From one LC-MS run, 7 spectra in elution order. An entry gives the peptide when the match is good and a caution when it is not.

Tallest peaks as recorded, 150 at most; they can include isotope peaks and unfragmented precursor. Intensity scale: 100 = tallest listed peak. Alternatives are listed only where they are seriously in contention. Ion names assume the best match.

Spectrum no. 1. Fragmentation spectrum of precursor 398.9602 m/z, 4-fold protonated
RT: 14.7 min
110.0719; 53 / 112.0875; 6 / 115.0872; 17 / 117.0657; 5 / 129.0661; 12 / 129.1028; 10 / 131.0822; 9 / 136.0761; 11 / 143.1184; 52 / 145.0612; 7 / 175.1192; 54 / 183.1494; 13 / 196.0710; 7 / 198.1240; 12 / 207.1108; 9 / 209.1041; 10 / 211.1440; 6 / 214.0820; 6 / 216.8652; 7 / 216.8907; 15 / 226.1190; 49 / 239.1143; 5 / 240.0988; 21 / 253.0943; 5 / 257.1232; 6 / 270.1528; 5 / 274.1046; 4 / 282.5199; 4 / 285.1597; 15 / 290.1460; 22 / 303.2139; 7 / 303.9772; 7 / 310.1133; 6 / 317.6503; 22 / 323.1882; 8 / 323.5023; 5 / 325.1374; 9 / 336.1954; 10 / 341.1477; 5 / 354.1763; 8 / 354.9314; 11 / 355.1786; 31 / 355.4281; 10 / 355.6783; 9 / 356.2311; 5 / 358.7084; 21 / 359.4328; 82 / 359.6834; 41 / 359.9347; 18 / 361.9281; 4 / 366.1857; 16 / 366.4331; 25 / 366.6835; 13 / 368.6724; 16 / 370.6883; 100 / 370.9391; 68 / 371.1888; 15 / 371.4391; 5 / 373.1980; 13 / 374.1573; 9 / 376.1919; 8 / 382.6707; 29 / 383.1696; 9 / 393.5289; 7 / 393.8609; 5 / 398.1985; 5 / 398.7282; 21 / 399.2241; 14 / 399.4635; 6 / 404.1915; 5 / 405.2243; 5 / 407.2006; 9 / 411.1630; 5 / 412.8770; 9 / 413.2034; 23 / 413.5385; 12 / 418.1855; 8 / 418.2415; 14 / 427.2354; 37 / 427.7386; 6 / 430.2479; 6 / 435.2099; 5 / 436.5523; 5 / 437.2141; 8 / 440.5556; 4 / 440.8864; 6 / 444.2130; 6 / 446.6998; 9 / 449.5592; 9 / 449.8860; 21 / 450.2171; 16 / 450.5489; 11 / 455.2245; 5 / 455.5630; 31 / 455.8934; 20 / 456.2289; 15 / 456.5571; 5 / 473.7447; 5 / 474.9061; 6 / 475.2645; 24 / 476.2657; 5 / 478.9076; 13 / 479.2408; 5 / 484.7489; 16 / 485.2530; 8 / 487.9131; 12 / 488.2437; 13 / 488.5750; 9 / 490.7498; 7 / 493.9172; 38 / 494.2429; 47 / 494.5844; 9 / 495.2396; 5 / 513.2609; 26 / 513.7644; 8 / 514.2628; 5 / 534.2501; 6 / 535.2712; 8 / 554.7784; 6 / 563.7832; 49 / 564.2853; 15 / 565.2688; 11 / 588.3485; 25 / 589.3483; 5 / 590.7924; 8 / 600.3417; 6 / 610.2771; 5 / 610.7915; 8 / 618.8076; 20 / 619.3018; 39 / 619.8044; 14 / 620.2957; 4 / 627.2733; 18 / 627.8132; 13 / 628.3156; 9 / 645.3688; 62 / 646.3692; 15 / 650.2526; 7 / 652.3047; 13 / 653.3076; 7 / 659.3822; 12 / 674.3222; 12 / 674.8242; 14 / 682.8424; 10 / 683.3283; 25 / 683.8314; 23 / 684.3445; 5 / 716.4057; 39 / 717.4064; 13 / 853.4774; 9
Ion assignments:
H immonium: 110.07
R-NH3 immonium: 112.09
y1: 175.12
a2: 183.15
b2: 211.14
int(TGD): 274.10
y7^3: 285.16
y2: 290.15
int(GDH): 310.11
y5^2: 323.19
y8^3: 323.50
int(PQQ): 354.18
int(GIK[+57.0215]): 356.23
y6^2: 358.71
y13^4: 370.69
y13^4 13C: 370.94
y13^4 13C2: 371.19
y13^4 13C3: 371.44
y10^3: 376.19
int(TGDH): 411.16
y7^2: 427.24
y7^2 13C: 427.74
int(PQQT): 455.22
y3: 475.26
y3 13C: 476.27
y8^2: 484.75
y8^2 13C: 485.25
y13^3: 493.92
y9^2: 513.26
y9^2 13C: 513.76
y9^2 13C2: 514.26
y10-H2O^2: 554.78
y10^2: 563.78
y10^2 13C: 564.29
y4: 588.35
y4 13C: 589.35
y11-H2O^2: 618.81
y11-NH3^2: 619.30
y11-NH3^2 13C: 619.80
int(PQQTGD): 627.27
y11^2: 627.81
y11^2 13C: 628.32
y5: 645.37
y5 13C: 646.37
y12-H2O^2: 682.84
y12-NH3^2: 683.33
y12-NH3^2 13C: 683.83
y6: 716.41
y6 13C: 717.41
Possible identities:
1) LPQQTGDHAGIK[+57.0215]DR | 0.70

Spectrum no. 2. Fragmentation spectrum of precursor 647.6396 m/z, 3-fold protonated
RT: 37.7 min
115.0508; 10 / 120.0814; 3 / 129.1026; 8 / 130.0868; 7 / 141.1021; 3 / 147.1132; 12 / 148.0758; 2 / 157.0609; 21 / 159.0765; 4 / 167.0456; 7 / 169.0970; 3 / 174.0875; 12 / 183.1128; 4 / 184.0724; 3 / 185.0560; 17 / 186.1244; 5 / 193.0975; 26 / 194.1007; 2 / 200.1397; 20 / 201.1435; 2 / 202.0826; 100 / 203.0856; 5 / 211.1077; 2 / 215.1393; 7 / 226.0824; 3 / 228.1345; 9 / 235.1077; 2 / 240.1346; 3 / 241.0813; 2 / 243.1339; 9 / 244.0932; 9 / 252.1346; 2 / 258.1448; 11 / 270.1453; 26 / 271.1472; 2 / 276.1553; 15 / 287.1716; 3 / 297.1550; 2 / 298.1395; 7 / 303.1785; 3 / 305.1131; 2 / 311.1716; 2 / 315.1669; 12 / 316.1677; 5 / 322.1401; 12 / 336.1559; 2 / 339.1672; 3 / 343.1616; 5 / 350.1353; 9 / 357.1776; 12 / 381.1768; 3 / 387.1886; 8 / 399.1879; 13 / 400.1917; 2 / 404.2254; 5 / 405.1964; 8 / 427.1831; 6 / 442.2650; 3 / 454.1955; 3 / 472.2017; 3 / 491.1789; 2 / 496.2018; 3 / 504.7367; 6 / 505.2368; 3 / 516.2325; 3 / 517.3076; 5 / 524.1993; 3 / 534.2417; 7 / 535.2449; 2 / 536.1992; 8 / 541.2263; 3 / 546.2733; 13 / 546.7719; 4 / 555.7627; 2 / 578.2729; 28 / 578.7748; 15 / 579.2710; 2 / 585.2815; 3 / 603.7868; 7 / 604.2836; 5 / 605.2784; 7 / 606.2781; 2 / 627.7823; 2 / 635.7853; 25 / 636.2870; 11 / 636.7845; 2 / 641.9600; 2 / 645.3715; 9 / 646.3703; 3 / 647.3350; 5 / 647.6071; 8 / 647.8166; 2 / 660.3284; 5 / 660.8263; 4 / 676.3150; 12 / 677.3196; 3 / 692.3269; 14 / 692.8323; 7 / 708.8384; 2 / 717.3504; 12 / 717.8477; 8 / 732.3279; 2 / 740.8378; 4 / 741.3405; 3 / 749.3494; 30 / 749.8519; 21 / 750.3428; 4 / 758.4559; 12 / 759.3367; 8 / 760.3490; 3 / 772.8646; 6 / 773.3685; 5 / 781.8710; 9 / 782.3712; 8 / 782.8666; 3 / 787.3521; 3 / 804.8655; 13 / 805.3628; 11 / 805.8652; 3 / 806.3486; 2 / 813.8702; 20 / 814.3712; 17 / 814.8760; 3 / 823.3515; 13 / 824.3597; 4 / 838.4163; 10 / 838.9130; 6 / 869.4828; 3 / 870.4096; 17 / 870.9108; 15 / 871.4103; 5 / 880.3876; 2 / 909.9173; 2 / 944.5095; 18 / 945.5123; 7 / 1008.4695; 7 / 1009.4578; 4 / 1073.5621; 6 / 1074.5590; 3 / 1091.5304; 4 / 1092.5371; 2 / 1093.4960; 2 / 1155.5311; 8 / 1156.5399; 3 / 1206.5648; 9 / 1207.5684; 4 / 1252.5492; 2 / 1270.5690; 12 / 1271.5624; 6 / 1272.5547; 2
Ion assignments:
F immonium: 120.08
y1-H2O: 129.10
y1-NH3: 130.09
y1: 147.11
a2: 174.09
b2-H2O: 184.07
b2-NH3: 185.06
int(NL-CO): 200.14
int(NL-CO) 13C: 201.14
b2: 202.08
b2 13C: 203.09
int(LE-CO): 215.14
int(EN-H2O): 226.08
int(NL): 228.13
int(LE): 243.13
int(EN): 244.09
y2-H2O: 258.14
y2: 276.16
a3: 287.17
b3-H2O: 297.16
b3-NH3: 298.14
b3: 315.17
b3 13C: 316.17
int(NLE-H2O): 339.17
int(NID): 343.16
int(NLE): 357.18
y3-H2O: 387.19
y3: 405.20
b4-NH3: 427.18
int(ENID): 472.20
y8^2: 504.74
y8^2 13C: 505.24
y4-H2O: 516.23
y4: 534.24
y4 13C: 535.24
b5-NH3: 541.23
y9-CH4SO^2: 546.27
y9-CH4SO^2 13C: 546.77
y9^2: 578.27
y9^2 13C: 578.77
y9^2 13C2: 579.27
y10-CH4SO^2: 603.79
y10-CH4SO^2 13C: 604.28
y5: 605.28
y5 13C: 606.28
y10^2: 635.79
y10^2 13C: 636.29
y10^2 13C2: 636.78
precursor-NH3^3: 641.96
y11-CH4SO^2: 660.33
y11-CH4SO^2 13C: 660.83
y6: 676.32
y6 13C: 677.32
y11^2: 692.33
y11^2 13C: 692.83
y12-CH4SO^2: 717.35
y12-CH4SO^2 13C: 717.85
y12-NH3^2: 740.84
y12-NH3^2 13C: 741.34
y12^2: 749.35
y12^2 13C: 749.85
y13-CH4SO^2: 781.87
y13-CH4SO^2 13C: 782.37
y13-CH4SO^2 13C2: 782.87
y13-H2O^2: 804.87
y13-H2O^2 13C: 805.36
y13-H2O^2 13C2: 805.87
y13^2: 813.87
y13^2 13C: 814.37
y13^2 13C2: 814.88
y7: 823.35
y7 13C: 824.36
y14-CH4SO^2: 838.42
y14-CH4SO^2 13C: 838.91
y14^2: 870.41
y14^2 13C: 870.91
y14^2 13C2: 871.41
y8: 1008.47
y9: 1155.53
y9 13C: 1156.54
y10-CH4SO: 1206.56
y10-CH4SO 13C: 1207.57
y10-H2O: 1252.55
y10: 1270.57
y10 13C: 1271.56
y10 13C2: 1272.55
Possible identities:
1) SNLENIDFK[+57.0215]M[+15.9949]AAEEEK | 0.75

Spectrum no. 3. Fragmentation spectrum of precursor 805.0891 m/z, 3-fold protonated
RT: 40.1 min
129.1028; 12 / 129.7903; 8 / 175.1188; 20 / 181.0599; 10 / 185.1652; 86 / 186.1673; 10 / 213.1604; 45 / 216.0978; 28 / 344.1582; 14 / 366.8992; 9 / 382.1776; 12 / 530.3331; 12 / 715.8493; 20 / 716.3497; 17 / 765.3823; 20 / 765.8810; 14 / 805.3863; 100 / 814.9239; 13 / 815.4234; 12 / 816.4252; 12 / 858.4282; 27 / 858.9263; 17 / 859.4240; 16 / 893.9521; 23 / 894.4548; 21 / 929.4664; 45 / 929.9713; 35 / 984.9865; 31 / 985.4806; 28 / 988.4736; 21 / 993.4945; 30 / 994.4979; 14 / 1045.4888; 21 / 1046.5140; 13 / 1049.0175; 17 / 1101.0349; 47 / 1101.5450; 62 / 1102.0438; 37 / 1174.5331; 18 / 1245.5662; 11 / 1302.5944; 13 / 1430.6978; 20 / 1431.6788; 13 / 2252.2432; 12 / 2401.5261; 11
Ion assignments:
y1: 175.12
a2: 185.17
a2 13C: 186.17
b2: 213.16
int(SQ): 216.10
int(SQQ): 344.16
y4: 530.33
y12^2: 715.85
y12^2 13C: 716.35
y13^2: 765.38
y13^2 13C: 765.88
y14^2: 814.92
y14^2 13C: 815.42
y6: 816.43
y15^2: 858.43
y15^2 13C: 858.93
y15^2 13C2: 859.42
y16^2: 893.95
y16^2 13C: 894.45
y17^2: 929.47
y17^2 13C: 929.97
y18-NH3^2: 984.99
y18-NH3^2 13C: 985.48
y8: 988.47
y18^2: 993.49
y9: 1045.49
y19-NH3^2: 1049.02
y20^2: 1101.03
y20^2 13C: 1101.55
y20^2 13C2: 1102.04
y10: 1174.53
y11: 1302.59
y12: 1430.70
Possible identities:
1) VLSQQAASVVKQEGGDND[+57.0215]LIER | 0.65
2) VLSQQAASVVKQEGGDNDLIE[+57.0215]R | 0.05

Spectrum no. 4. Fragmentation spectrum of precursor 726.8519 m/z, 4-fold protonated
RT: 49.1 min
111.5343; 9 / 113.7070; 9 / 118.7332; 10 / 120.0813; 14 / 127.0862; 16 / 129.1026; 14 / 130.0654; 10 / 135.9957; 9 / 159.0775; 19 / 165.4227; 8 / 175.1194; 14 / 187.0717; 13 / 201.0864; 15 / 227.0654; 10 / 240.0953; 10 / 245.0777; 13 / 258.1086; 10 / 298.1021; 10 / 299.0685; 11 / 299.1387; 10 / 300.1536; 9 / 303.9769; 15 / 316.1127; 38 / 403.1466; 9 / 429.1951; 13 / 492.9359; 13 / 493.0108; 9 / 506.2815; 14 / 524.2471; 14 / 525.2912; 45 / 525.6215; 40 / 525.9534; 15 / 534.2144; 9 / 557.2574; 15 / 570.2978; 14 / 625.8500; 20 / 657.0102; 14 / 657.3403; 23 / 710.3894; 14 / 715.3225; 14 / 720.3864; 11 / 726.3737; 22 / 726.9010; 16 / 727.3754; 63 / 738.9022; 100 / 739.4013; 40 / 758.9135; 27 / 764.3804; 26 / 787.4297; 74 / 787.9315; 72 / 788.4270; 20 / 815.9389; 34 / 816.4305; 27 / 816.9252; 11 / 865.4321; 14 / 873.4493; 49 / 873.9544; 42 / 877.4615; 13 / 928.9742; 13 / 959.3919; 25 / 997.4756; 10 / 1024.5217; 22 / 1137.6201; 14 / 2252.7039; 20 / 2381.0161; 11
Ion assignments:
F immonium: 120.08
y1-H2O: 129.10
int(SA): 159.08
int(GE): 187.07
int(AE): 201.09
int(ED-H2O): 227.07
int(EQ-H2O): 240.10
int(ED): 245.08
int(EQ): 258.11
int(GEE-H2O): 298.10
b3: 300.15
int(GEE): 316.11
int(SAED): 403.15
b4: 429.20
y13^3: 492.94
y14^3: 525.29
y14^3 13C: 525.62
y14^3 13C2: 525.95
b5: 557.26
y6: 570.30
y11^2: 625.85
b7: 715.32
y13^2: 738.90
y13^2 13C: 739.40
y7: 764.38
y14^2: 787.43
y14^2 13C: 787.93
y14^2 13C2: 788.43
y15^2: 815.94
y16^2: 873.45
y16^2 13C: 873.95
y8: 877.46
y17-H2O^2: 928.97
b9: 959.39
y9: 1024.52
y10: 1137.62
Possible identities:
1) IGEEQSAEDAEDGPPELLFIH[+57.0215]GGHTAK | 0.65
2) IGEEQSAEDAEDGPPELLFIHGGH[+57.0215]TAK | 0.05

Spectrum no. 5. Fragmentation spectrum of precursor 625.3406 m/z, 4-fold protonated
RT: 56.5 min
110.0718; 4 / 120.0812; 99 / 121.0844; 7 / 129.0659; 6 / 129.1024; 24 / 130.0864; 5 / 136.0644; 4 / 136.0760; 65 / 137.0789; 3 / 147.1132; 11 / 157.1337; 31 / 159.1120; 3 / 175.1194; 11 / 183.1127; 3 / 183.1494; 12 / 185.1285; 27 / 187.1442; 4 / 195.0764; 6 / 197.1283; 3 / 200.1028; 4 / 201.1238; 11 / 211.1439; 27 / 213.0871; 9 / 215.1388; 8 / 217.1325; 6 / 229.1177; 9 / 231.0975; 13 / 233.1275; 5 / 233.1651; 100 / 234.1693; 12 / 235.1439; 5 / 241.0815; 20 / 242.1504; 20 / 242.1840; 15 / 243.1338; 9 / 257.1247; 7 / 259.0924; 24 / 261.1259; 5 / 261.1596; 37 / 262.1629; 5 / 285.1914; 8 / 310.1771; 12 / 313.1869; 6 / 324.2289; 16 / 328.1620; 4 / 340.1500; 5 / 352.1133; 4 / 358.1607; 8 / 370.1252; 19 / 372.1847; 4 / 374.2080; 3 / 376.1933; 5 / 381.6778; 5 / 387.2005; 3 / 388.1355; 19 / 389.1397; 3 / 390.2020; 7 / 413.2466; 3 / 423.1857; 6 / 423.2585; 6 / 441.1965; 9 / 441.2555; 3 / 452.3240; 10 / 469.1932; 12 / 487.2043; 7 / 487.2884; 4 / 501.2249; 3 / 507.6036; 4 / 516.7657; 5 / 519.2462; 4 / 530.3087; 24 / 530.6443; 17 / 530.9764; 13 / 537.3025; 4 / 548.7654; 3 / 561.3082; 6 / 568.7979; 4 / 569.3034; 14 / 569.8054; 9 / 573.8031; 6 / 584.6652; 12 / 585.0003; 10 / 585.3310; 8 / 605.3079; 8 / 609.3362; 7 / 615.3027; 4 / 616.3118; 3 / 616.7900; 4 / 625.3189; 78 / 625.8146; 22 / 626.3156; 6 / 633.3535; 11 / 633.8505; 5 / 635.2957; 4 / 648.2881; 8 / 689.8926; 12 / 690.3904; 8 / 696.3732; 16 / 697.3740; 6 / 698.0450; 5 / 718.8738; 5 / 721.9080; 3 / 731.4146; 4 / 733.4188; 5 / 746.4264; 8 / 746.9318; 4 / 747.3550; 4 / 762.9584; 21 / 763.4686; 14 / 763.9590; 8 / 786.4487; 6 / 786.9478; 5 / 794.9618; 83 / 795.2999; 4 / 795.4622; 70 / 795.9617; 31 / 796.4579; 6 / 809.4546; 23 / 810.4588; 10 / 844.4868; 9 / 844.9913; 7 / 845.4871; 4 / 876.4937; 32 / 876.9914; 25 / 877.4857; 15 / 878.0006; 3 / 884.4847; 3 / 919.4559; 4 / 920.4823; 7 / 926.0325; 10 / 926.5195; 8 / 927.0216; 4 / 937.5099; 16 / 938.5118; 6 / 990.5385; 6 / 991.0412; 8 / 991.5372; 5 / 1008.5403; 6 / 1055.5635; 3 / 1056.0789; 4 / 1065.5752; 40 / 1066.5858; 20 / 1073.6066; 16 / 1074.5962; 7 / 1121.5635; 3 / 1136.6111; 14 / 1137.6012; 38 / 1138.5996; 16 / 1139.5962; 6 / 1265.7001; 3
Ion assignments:
F immonium: 120.08
F immonium 13C: 121.08
y1-H2O: 129.10
y1-NH3: 130.09
Y immonium: 136.08
Y immonium 13C: 137.08
y1: 147.11
int(PL-CO): 183.15
int(EV-CO): 201.12
int(PL): 211.14
int(LE-CO): 215.14
int(EV): 229.12
int(EE-CO): 231.10
int(YP-CO): 233.13
a2: 233.17
a2 13C: 234.17
int(EE-H2O): 241.08
int(LE): 243.13
int(EE): 259.09
int(YP): 261.13
b2: 261.16
b2 13C: 262.16
int(K[+57.0215]V): 285.19
int(PLL): 324.23
int(EEV-H2O): 340.15
int(EEV): 358.16
int(EEE-H2O): 370.13
int(YPL): 374.21
int(EEE): 388.14
int(EEE) 13C: 389.14
b3: 390.20
int(PLLK): 452.32
int(EEEV): 487.20
int(YPLL): 487.29
b4: 519.25
y13^3: 530.31
y13^3 13C: 530.64
y13^3 13C2: 530.98
y9^2: 569.30
y9^2 13C: 569.81
y14^3: 584.67
y14^3 13C: 585.00
y14^3 13C2: 585.33
y10^2: 633.35
y10^2 13C: 633.85
b5: 648.29
y11^2: 689.89
y11^2 13C: 690.39
y6-NH3: 731.41
y12^2: 746.43
y12^2 13C: 746.93
b6: 747.36
y13-NH3^2: 786.45
y13-NH3^2 13C: 786.95
y13^2: 794.96
y13^2 13C: 795.46
y13^2 13C2: 795.96
y13^2 13C3: 796.46
y14^2: 876.49
y14^2 13C: 876.99
y14^2 13C2: 877.49
b15^2: 919.46
y15^2: 926.03
y16^2: 990.54
y16^2 13C: 991.04
y16^2 13C2: 991.54
y9: 1137.60
y9 13C: 1138.60
y9 13C2: 1139.60
y10: 1265.70
Possible identities:
1) FLEEEVYPLLKPYESVMK[+57.0215]VK | 0.40
2) FLEEEVYPLLKPYESVM[+57.0215]KVK | 0.20
3) FLEEEVYPLLKPYE[+57.0215]SVMKVK | 0.15

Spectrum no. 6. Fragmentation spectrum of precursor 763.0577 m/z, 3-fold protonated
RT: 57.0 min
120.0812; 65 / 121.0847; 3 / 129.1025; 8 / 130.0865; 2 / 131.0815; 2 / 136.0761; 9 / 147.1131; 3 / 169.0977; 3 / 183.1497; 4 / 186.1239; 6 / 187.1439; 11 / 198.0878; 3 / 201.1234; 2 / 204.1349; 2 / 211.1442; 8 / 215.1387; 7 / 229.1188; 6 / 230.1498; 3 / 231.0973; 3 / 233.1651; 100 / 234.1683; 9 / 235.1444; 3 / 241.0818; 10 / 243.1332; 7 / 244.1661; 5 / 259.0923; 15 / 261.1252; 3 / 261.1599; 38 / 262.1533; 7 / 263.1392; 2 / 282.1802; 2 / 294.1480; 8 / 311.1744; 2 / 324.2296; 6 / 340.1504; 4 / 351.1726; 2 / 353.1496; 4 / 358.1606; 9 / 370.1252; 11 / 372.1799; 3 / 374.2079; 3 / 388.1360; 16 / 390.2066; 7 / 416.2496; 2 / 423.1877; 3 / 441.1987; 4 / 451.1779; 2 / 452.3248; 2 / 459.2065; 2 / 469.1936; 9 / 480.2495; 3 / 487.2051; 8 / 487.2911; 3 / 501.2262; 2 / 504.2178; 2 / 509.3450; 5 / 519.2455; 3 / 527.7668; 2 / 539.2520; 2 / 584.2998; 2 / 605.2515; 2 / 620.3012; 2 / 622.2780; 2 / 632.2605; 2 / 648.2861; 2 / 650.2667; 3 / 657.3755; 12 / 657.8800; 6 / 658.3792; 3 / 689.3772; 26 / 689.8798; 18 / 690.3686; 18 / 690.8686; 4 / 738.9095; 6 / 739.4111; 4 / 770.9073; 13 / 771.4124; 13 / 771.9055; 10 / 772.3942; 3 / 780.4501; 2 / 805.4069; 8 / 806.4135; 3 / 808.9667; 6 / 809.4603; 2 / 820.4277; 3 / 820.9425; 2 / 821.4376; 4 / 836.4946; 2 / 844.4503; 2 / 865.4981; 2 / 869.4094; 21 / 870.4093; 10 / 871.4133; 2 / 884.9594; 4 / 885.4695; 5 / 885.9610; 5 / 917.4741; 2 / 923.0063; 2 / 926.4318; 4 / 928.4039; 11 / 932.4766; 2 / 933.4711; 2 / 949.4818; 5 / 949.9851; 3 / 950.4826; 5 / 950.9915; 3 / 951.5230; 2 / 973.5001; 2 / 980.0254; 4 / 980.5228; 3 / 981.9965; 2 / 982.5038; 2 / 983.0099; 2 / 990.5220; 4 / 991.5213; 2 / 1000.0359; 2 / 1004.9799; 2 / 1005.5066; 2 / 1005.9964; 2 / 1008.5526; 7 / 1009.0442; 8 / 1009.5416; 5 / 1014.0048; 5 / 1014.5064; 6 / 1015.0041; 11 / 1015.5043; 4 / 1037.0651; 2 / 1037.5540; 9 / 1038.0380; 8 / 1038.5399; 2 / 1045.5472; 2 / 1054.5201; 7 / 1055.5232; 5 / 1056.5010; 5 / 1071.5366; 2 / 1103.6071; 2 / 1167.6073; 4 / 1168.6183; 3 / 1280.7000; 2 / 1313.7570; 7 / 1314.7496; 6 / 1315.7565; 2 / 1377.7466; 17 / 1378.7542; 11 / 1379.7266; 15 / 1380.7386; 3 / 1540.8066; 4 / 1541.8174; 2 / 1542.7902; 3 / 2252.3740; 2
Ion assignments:
F immonium: 120.08
F immonium 13C: 121.08
y1-H2O: 129.10
y1-NH3: 130.09
Y immonium: 136.08
y1: 147.11
int(PL-CO): 183.15
int(EV-CO): 201.12
int(PL): 211.14
int(LE-CO): 215.14
int(EV): 229.12
y2-CH4SO: 230.15
int(EE-CO): 231.10
a2: 233.17
a2 13C: 234.17
int(VY-CO): 235.14
int(EE-H2O): 241.08
int(LE): 243.13
int(EE): 259.09
int(YP): 261.13
b2: 261.16
int(VY): 263.14
y2: 294.15
int(PLL): 324.23
int(EEV-H2O): 340.15
int(EEV): 358.16
int(EEE-H2O): 370.13
int(YPL): 374.21
int(EEE): 388.14
b3: 390.21
y4-CH4SO: 416.25
y4: 480.25
int(EEEV): 487.21
int(YPLL): 487.29
int(PLLK[+57.0215]): 509.35
b4: 519.25
y8^2: 527.77
y9^2: 584.30
b5: 648.29
y11-CH4SO^2: 657.38
y11-CH4SO^2 13C: 657.88
y11-CH4SO^2 13C2: 658.38
y11^2: 689.38
y11^2 13C: 689.88
y12-CH4SO^2: 738.91
y12-CH4SO^2 13C: 739.41
y12^2: 770.91
y12^2 13C: 771.41
y7-CH4SO: 805.41
y7-CH4SO 13C: 806.41
y7: 869.41
y7 13C: 870.41
y7 13C2: 871.41
y14^2: 884.96
y15^2: 949.48
y15^2 13C: 949.99
y15^2 13C2: 950.48
y15^2 13C3: 950.99
y8-CH4SO: 990.52
y8-CH4SO 13C: 991.52
y16^2: 1014.00
y16^2 13C: 1014.51
y16^2 13C2: 1015.00
y16^2 13C3: 1015.50
y8: 1054.52
y8 13C: 1055.52
y9-CH4SO: 1103.61
y9: 1167.61
y9 13C: 1168.62
y10: 1280.70
y11: 1377.75
y11 13C: 1378.75
y12: 1540.81
y12 13C: 1541.82
Possible identities:
1) FLEEEVYPLLK[+57.0215]PYESVM[+15.9949]K | 0.70

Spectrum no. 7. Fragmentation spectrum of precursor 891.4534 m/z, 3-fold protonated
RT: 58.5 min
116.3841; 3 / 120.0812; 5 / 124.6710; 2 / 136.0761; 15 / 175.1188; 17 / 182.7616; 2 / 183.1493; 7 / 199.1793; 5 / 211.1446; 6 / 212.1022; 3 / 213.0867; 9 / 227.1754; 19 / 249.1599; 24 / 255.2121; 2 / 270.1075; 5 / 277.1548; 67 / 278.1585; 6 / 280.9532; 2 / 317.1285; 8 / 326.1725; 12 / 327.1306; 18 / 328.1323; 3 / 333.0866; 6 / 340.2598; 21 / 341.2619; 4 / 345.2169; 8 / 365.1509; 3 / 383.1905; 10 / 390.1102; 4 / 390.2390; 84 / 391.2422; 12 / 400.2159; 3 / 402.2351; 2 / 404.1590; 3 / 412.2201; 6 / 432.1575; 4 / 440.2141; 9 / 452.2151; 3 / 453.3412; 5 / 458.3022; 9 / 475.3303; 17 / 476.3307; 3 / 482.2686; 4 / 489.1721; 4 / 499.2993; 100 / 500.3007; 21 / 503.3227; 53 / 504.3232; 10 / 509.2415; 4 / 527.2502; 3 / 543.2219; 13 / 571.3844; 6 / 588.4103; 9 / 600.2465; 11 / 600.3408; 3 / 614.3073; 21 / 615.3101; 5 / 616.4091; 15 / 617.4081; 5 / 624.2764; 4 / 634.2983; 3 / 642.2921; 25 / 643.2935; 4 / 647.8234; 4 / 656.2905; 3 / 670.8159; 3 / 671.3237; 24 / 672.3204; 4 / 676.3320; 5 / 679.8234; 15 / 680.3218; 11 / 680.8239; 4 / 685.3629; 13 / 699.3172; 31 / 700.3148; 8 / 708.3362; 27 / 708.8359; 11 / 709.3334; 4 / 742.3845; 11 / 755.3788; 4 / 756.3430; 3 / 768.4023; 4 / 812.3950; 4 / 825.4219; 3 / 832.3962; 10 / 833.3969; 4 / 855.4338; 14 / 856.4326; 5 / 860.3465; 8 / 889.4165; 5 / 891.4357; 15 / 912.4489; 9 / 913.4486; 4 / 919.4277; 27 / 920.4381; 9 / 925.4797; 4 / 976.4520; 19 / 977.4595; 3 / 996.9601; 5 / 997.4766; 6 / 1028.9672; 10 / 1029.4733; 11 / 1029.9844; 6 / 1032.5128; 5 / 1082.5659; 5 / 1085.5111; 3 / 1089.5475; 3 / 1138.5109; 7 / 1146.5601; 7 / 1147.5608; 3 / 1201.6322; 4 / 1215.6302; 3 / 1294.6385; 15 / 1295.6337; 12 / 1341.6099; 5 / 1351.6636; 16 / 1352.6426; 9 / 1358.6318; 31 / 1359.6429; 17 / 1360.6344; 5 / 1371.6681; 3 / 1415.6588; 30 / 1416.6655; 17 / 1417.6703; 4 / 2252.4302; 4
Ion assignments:
Y immonium: 136.08
y1: 175.12
int(LP-CO): 183.15
int(IL-CO): 199.18
int(LP): 211.14
int(PN): 212.10
int(PD): 213.09
int(IL): 227.18
a2: 249.16
b2: 277.15
b2 13C: 278.16
int(C[+57.0215]GV): 317.13
int(PDN): 327.13
int(PDN) 13C: 328.13
int(D[+57.0215]C[+57.0215]): 333.09
int(ILL): 340.26
int(ILL) 13C: 341.26
int(PLD[+57.0215]): 383.19
int(D[+57.0215]C[+57.0215]G): 390.11
b3: 390.24
b3 13C: 391.24
int(PDNL): 440.21
a4: 475.33
a4 13C: 476.33
y4-NH3: 482.27
int(D[+57.0215]C[+57.0215]GV): 489.17
y4: 499.30
y4 13C: 500.30
b4: 503.32
b4 13C: 504.32
int(PLD[+57.0215]C[+57.0215]): 543.22
a5: 588.41
int(PLD[+57.0215]C[+57.0215]G): 600.25
b5: 616.41
b5 13C: 617.41
y12-CH4SO^2: 647.82
y12-H2O^2: 670.82
y12^2: 679.82
y12^2 13C: 680.32
y12^2 13C2: 680.82
y6: 685.36
int(PLD[+57.0215]C[+57.0215]GV): 699.32
int(PLD[+57.0215]C[+57.0215]GV) 13C: 700.31
y7-CH4SO: 768.40
y7: 832.40
y7 13C: 833.40
y8-CH4SO: 855.43
y8-CH4SO 13C: 856.43
y8: 919.43
y8 13C: 920.44
y18^2: 1028.97
y18^2 13C: 1029.47
y9: 1032.51
y19^2: 1085.51
y10: 1146.56
y10 13C: 1147.56
b10: 1215.63
y12-CH4SO: 1294.64
y12-CH4SO 13C: 1295.63
y12-NH3: 1341.61
y12: 1358.63
y12 13C: 1359.64
Possible identities:
1) LYILLPLD[+57.0215]C[+57.0215]GVPDNLSM[+15.9949]ADPNIR | 0.70

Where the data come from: Sampled organism(s): Homo sapiens. enzyme=trypsin. Fragmentation by HCD; spectra measured on Q Exactive.